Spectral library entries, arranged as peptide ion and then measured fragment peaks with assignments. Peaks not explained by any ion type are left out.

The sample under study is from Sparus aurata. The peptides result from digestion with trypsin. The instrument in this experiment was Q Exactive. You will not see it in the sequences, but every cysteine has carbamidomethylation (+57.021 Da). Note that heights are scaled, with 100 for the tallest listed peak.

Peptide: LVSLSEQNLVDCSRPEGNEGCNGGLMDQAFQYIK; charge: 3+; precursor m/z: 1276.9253
1374.080   100 = y24 2+ 13C
300.190   63 = b3
282.179   57 = b3-H2O
897.476   54 = y7
1423.112   51 = y25 2+
1373.574   47 = y24 2+
1480.153   47 = y26 2+ 13C
1809.301   45 = y32 2+ 13C
1316.065   41 = y23 2+
423.257   36 = y3
1708.743   34 = y30 2+
1536.671   33 = y27 2+
1370.671   32 = y12
698.384   32 = y5
1143.542   31 = y9
1012.506   27 = y8
1601.781   27 = b14
551.315   26 = y4
1592.193   23 = y28-NH3 2+
1700.235   23 = y30-NH3 2+
1665.222   21 = y29 2+
1479.651   20 = y26 2+
871.448   20 = b8
769.419   19 = y6
1808.807   17 = y32 2+
1484.711   17 = y13
984.529   17 = b9
395.261   17 = b4-H2O
1313.652   17 = y11
1114.487   17 = y20 2+
288.153   16 = internal-SLS
1256.631   14 = y10
1656.712   14 = y29-NH3 2+
270.143   14 = internal-SLS-H2O
880.452   13 = y7-NH3
1600.700   13 = y28 2+
345.138   13 = internal-SEQ
853.437   12 = b8-H2O
2001.869   11 = y18
1192.534   11 = y21 2+
1528.160   11 = y27-NH3 2+
Est. probability: 0.99

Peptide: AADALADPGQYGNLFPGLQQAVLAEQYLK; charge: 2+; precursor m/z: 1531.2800
1558.860   100 = y14 13C
1557.855   90 = y14
1705.932   31 = y15 13C
864.480   25 = y7
329.144   22 = b4
1704.920   21 = y15
283.139   20 = internal-PGQ
258.107   18 = b3
751.397   15 = y6
628.291   15 = b7
680.359   14 = y5
442.228   12 = b5
963.546   12 = y8
1217.637   11 = y22 2+
617.266   10 = internal-PGQYGN
446.201   10 = internal-PGQY
1290.700   10 = y11
371.191   9 = internal-ADAL
1989.074   9 = y18
1034.587   8 = y9
1504.688   8 = b15
414.233   8 = a5
300.154   8 = internal-DAL
910.425   7 = b10
551.318   7 = y4
396.224   7 = internal-PGLQ
503.220   7 = internal-PGQYG
1162.635   7 = y10
513.265   6 = b6
398.168   6 = internal-DPGQ
534.289   6 = y4-NH3
Est. probability: 0.99

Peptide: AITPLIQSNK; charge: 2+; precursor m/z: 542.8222
157.133   100 = a2
86.097   96 = Imm-L/I
185.128   71 = b2
129.102   32 = y1-H2O
799.463   28 = y7
589.327   27 = y5
476.244   23 = y4
400.235   22 = y7 2+
348.186   21 = y3
84.081   20 = Imm-K-NH3
702.407   17 = y6
84.045   13 = Imm-Q-NH3
Est. probability: 0.99

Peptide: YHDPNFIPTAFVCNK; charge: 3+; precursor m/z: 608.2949
136.075   100 = Imm-Y
129.101   55 = y1-H2O
147.112   45 = y1
130.085   31 = y1-NH3
936.456   17 = y8
774.313   15 = b6
261.154   13 = y2
416.154   12 = b3
244.127   10 = y2-NH3
627.248   8 = b5
301.128   8 = b2
421.184   7 = y3
553.935   7 = y14 3+
738.354   7 = y6
Est. probability: 0.90